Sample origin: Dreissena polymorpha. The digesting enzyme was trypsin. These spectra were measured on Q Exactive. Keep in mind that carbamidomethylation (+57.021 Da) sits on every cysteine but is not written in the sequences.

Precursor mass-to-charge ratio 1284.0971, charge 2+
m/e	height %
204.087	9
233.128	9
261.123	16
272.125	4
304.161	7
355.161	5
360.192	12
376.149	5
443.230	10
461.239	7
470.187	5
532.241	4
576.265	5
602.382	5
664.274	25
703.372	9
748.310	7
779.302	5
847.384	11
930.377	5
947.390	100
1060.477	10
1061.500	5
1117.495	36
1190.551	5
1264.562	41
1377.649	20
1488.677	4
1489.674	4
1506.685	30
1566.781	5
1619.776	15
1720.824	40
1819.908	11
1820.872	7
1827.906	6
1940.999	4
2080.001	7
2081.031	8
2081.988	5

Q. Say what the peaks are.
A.
ion	m/z
y2	304.161
y5	664.274
y6	779.302
y8	947.390
y9	1060.477
y10	1117.495
y11	1264.562
y12	1377.649
y13	1506.685
y14	1619.776
y15	1720.824
y16	1819.908
y18	2080.001
b3	272.125
b7	748.310
b8	847.384
b11	1190.551
y13-H2O	1488.677
y13-NH3	1489.674
b4-H2O	355.161
b5-H2O	470.187
int(PY-CO)	233.128
int(PY)	261.123
int(PYV)	360.192
int(DPY)	376.149
int(PYVT)	461.239
int(PYVTIE)	703.372

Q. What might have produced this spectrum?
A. GDVTDPYVTIEIFGIPADCAEER (very high)

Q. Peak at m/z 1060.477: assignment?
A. The peak at m/z 1060.477 is assigned to y9, which represents the last 9 residues (IPADCAEER), charge 1+.